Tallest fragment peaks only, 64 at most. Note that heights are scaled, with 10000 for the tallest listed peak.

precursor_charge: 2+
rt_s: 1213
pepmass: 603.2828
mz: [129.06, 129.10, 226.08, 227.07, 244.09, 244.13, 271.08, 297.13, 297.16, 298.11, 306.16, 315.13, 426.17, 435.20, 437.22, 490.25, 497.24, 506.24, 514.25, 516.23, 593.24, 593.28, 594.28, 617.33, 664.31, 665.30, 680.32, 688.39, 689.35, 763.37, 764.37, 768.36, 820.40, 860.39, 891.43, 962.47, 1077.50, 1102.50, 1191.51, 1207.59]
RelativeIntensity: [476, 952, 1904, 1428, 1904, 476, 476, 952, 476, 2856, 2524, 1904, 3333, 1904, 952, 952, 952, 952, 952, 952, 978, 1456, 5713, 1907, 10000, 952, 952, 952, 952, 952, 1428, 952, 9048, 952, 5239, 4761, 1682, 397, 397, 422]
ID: QDAAGVASAEMR
Probability: 99%
Mods: none
Formula: C47H80N16O19S
Monoisotopic mass: 1204.5506 Da
Precursor error: +0.3 ppm
Share of listed intensity explained: 72%
Backbone bonds with an ion: 9 of 11
Precursor neutral mass: 1204.551 Da
Order not fixed by the main ion series: A7-S8, M11-R12
Peaks accounted for: [(129.06, "int AG"), (226.08, "b2-H2O"), (227.07, "b2-NH3"), (298.11, "b3-NH3"), (306.16, "y2"), (315.13, "b3"), (426.17, "b5-NH3"), (435.20, "y3"), (437.22, "y9-H2O++"), (506.24, "y4"), (594.28, "p-H2O++"), (664.31, "y6"), (763.37, "y7"), (820.40, "y8"), (891.43, "y9"), (962.47, "y10"), (1077.50, "y11")]

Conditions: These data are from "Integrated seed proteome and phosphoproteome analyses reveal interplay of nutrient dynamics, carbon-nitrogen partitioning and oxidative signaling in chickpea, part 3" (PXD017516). This sample is of Cicer arietinum origin. The sample: material: seed; extract: TiO2 phosphopeptide enrichment. Protein cleavage by trypsin. Acquisition instrument: TripleTOF 6600.